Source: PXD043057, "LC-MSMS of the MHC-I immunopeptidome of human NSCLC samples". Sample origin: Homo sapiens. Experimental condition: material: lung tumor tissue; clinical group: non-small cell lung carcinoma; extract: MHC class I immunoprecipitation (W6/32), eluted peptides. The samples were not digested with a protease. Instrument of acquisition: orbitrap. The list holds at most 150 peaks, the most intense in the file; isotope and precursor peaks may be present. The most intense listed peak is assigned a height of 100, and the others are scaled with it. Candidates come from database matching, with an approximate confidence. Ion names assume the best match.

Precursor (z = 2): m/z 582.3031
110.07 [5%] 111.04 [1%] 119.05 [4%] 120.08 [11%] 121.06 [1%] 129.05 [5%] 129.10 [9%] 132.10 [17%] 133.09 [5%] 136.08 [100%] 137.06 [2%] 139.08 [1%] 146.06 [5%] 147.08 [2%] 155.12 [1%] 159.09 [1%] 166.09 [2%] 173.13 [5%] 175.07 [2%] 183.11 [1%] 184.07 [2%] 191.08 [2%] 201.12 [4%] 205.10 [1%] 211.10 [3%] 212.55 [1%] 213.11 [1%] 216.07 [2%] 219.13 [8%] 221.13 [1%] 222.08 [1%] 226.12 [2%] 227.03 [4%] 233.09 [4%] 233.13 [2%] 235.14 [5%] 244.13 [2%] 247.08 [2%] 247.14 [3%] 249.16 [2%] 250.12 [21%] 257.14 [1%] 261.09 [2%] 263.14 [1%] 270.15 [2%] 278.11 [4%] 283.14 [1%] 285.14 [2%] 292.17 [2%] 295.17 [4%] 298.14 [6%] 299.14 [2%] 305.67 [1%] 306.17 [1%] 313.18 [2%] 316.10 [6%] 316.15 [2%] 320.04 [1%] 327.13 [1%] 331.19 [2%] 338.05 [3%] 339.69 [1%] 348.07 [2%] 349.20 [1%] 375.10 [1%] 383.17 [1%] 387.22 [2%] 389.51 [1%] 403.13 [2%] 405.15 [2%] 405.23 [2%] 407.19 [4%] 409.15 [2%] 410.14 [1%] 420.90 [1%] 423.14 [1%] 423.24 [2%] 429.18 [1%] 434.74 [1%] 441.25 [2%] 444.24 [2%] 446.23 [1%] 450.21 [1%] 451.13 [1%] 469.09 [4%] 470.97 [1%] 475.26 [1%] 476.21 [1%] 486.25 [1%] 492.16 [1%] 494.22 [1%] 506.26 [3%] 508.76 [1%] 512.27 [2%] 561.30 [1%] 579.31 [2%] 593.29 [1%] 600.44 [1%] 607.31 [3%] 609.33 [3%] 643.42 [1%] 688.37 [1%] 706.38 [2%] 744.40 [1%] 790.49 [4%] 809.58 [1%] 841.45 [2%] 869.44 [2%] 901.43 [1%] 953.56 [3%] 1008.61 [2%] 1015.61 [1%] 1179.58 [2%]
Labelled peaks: 136.08 is immonium Y, 132.10 is y1, 298.14 is int. DSI-H2O, 235.14 is a2, 295.17 is y2, 407.19 is int. YKD, 506.26 is b4, 316.15 is int. DSI, 841.45 is a7, 706.38 is b6, 444.24 is int. KDSI, 869.44 is b7, 688.37 is b6-H2O, 263.14 is b2, 494.22 is int. YKDS, 593.29 is b5
Proposed peptides:
1. VYKDSIYYI [99%]
Mods: none
Molecular formula: C57H82N10O16
Calculated mass: 1162.5910 Da
Mass error: +0.5 ppm
Share of listed intensity explained: 39%
Protein: Kelch repeat and BTB domain-containing protein 8 (KBTBD8, Q8NFY9)
Residues: 478-486
Order taken from the database: V1-Y2, K3-D4